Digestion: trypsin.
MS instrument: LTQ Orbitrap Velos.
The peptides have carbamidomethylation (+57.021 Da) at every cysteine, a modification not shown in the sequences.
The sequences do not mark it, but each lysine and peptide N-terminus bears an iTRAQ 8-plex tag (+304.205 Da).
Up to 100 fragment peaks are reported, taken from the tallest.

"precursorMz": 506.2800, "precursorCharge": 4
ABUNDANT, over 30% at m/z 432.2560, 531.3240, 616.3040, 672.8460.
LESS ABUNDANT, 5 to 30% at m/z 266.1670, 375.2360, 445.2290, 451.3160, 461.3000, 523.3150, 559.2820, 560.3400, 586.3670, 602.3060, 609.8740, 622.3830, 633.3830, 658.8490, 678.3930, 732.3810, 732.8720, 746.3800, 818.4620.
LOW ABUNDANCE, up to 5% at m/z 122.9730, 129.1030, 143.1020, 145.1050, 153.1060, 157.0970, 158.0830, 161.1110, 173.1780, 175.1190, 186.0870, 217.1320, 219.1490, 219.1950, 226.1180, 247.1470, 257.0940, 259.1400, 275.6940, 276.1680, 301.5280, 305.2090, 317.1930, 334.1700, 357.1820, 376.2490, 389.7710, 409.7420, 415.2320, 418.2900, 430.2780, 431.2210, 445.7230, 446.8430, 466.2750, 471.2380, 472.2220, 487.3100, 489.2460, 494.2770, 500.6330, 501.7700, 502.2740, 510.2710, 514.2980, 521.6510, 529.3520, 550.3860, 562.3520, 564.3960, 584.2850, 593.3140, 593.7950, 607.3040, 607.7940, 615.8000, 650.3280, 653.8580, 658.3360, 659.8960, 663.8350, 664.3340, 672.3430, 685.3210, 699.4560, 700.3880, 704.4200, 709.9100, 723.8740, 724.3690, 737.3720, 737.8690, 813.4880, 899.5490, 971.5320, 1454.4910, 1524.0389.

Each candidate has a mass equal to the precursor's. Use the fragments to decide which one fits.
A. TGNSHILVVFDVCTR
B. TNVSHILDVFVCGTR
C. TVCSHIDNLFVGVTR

C, peptide TVCSHIDNLFVGVTR. Counting the matched b and y ions gives 3 for A, 3 for B and 13 for C.

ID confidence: fairly confident
What each peak is: 129.1030 = internal-VG-CO, 157.0970 = internal-VG, 175.1190 = y1, 259.1400 = y2-NH3, 266.1670 = y5++, 276.1680 = y2, 375.2360 = y3, 415.2320 = y4-NH3, 432.2560 = y4, 445.2290 = b5++, 501.7700 = b6++, 502.2740 = b6++ M+1, 514.2980 = y5-NH3, 531.3240 = y5, 559.2820 = b7++, 607.3040 = b8-H2O++, 607.7940 = b8-NH3++, 616.3040 = b8++, 663.8350 = b9-H2O++, 664.3340 = b9-NH3++, 672.8460 = b9++, 678.3930 = y6, 737.3720 = b10-H2O++, 737.8690 = b10-NH3++, 746.3800 = b10++